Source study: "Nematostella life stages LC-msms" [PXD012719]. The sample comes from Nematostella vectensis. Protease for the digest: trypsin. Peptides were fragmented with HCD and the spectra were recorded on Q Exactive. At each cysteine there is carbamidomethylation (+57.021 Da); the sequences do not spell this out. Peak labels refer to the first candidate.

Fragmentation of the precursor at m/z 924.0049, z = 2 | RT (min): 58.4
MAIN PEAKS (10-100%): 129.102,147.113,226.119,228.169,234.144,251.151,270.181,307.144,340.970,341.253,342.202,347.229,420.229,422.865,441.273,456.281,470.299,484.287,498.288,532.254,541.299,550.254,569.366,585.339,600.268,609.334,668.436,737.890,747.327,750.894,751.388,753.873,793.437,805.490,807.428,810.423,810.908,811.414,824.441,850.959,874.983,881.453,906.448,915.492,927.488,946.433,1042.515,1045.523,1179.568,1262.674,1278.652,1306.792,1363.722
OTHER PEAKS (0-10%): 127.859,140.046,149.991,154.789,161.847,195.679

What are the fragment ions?
147.113 is y1, 234.144 is y2, 347.229 is y3, 484.287 is y4, 585.339 is y5, 927.488 is y8, 1042.515 is y9, 1179.568 is y10, 1278.652 is y11, 753.873 is y13²⁺, 810.423 is y14²⁺, 228.169 is b2, 341.253 is b3, 456.281 is b4, 569.366 is b5, 668.436 is b6, 805.490 is b7, 1262.674 is b11, 1363.722 is b12, 750.894 is b13²⁺, 807.428 is b14²⁺, 850.959 is b15²⁺, 129.102 is y1-H2O, 915.492 is prec-NH3²⁺, 251.151 is internal HL, 342.202 is internal IDL, 441.273 is internal IDLV, 470.299 is internal KIDL

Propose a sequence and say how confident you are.
  VKIDLVHDNVETHLSK	confident